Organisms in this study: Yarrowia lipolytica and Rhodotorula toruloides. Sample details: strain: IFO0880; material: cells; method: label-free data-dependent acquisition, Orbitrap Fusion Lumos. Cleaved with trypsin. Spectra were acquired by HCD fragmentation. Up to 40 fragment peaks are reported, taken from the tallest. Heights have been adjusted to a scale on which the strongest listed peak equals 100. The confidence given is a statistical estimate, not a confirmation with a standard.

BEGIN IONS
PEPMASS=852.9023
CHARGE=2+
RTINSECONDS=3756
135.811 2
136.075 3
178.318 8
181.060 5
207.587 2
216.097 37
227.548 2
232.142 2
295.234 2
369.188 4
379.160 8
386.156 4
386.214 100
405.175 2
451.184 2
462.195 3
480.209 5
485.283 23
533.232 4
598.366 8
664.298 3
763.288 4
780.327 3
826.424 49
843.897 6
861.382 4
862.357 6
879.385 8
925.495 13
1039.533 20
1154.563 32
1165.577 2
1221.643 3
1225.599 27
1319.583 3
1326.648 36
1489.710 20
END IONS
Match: SQYTADNVC[Nethylmaleimide]IVPGGR
Reliability: secure
Modified residues: N-ethylmaleimide on C9
Calculated mass: 1703.7937 Da
Backbone bonds with an ion: 11 of 14
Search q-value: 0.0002
Peak identities: 136.075 is imm Y, 216.097 is b2, 232.142 is y2, 369.188 is y4-NH3, 379.160 is b3, 386.214 is y4, 451.184 is internal YTAD, 462.195 is b4-H2O, 480.209 is b4, 485.283 is y5, 533.232 is b5-H2O, 598.366 is y6, 763.288 is b7-NH3, 826.424 is y7, 843.897 is parent-H2O++, 861.382 is b8-H2O, 862.357 is b8-NH3, 879.385 is b8, 925.495 is y8, 1039.533 is y9, 1154.563 is y10, 1225.599 is y11, 1319.583 is b11, 1326.648 is y12, 1489.710 is y13